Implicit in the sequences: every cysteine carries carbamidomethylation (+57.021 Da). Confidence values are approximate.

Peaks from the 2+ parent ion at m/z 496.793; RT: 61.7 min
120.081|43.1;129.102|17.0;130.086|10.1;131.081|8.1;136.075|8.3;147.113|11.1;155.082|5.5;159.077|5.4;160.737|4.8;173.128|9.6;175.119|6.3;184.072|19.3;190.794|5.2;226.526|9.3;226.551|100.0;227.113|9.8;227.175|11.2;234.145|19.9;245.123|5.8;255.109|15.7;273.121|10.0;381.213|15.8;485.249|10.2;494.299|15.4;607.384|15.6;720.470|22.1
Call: GGSAILLFSK, confident, 99%
Modifications: none; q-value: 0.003; Neutral mass: 991.571 Da
Fragment ions:
120.081 → imm. F
129.102 → y1-H2O
130.086 → y1-NH3
131.081 → internal SA-CO
147.113 → y1
159.077 → internal SA
184.072 → b3-H2O
227.175 → internal IL
234.145 → y2
255.109 → b4-H2O
273.121 → b4
381.213 → y3
494.299 → y4
607.384 → y5
720.470 → y6

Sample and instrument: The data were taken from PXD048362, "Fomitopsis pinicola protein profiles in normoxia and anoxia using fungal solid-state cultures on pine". Sample source (organism): Fomitopsis pinicola. The peptides come from proteins digested with trypsin. The experiment used Orbitrap Exploris 480 as its mass spectrometer.